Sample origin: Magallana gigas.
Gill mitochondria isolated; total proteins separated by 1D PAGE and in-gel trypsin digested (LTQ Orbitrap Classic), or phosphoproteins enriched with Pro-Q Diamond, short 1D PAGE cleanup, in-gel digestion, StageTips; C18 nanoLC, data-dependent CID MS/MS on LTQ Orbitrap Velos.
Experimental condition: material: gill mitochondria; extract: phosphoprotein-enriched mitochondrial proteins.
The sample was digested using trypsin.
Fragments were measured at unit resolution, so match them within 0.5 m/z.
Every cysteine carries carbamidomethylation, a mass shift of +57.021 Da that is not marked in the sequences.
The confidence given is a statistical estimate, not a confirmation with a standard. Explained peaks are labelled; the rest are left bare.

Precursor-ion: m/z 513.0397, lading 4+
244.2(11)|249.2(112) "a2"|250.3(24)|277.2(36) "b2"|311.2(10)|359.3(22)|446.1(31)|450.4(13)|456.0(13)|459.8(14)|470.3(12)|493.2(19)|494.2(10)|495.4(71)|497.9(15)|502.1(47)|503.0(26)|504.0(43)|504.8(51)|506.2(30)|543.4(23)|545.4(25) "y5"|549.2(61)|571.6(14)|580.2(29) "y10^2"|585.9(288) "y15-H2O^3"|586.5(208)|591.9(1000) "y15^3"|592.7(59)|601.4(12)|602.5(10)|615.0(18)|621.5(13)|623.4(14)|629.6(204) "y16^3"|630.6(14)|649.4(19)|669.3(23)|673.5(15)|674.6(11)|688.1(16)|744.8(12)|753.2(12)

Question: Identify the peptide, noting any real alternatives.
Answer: YIQENDKKPFIQVTVVK
ID confidence: 0.95
Other possibilities: none

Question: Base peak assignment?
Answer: The ion observed at m/z 591.9 is y15^3. It represents the last 15 residues (QENDKKPFIQVTVVK), charge 3+.

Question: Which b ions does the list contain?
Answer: b2.

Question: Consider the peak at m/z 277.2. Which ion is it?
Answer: The ion at m/z 277.2 is b2, corresponding to the first 2 residues (YI), charge 1+.

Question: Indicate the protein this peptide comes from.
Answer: Actin-modulator (A0A8W8LQ59), residues 334 to 350; number of other genes with the same peptide: 1.